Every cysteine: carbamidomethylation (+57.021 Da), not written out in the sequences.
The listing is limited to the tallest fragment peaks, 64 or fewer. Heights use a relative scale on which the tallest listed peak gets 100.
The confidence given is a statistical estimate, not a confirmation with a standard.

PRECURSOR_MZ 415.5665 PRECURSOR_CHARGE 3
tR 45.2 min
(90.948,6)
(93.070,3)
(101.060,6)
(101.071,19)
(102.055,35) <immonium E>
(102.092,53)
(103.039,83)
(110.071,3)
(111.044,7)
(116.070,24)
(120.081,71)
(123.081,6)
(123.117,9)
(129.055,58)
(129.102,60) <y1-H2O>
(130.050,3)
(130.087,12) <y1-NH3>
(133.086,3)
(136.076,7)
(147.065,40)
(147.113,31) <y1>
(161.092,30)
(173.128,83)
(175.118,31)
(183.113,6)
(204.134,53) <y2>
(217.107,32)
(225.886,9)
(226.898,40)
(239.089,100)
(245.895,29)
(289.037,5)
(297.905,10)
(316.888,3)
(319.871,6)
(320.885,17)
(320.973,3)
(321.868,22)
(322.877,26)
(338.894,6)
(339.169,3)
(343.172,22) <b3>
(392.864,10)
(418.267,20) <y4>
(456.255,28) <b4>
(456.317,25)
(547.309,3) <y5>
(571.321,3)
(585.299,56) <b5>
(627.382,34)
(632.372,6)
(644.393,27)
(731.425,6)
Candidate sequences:
#1 GRELELETLGK | 99%
Modifications: none | Chemical formula: C53H93N15O19 | Theoretical neutral mass: 1243.6772 Da | Cleavages seen: 7 of 10

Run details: Species sampled: Arabidopsis thaliana. Liquid-grown seedling roots treated with NAA; DTSSP crosslinking, microsome solubilisation in CHAPS, anti-GFP magnetic bead co-IP; short SDS-PAGE, in-gel trypsin digestion; C18 nanoLC 60 min gradient, Q Exactive HF, top-12 HCD. Recorded for this sample: strain: Col-0; material: roots; treatment: naphthyl acetic acid; dose: 5 µM; time: 3 days after treatment (17 days growth); medium: 0.3x Murashige and Skoog, 1% sucrose, liquid; extract: anti-GFP co-immunoprecipitation of crosslinked microsomes. Cleaved with trypsin.